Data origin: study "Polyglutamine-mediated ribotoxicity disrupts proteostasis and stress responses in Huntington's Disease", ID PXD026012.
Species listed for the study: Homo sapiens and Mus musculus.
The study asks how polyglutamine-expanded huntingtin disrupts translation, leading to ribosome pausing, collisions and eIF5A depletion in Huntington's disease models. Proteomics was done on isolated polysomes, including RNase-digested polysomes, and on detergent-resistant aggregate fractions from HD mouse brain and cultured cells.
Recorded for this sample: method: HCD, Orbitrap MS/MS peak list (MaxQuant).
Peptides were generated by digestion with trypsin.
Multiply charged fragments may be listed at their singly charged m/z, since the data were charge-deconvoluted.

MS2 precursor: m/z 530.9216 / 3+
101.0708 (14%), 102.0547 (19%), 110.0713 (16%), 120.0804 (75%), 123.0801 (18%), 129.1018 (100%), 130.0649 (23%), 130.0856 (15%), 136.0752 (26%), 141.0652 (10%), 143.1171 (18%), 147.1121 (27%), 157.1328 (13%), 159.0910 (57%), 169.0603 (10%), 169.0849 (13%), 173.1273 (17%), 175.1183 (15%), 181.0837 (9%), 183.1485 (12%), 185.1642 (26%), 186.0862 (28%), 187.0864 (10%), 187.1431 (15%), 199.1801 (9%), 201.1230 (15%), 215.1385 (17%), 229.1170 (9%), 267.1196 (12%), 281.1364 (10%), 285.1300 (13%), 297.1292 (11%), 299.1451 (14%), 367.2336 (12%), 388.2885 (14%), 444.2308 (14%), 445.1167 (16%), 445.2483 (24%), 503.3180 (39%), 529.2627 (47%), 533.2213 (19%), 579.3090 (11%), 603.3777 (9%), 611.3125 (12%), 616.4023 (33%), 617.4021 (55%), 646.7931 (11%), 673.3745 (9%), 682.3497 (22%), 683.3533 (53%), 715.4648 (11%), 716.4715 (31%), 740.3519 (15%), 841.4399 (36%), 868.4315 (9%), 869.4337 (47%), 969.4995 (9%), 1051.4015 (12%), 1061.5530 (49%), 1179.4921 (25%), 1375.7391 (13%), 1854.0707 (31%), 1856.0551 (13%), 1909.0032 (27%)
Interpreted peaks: nothing assigned
Proposed peptide: unassigned
Precursor neutral mass: 1589.743 Da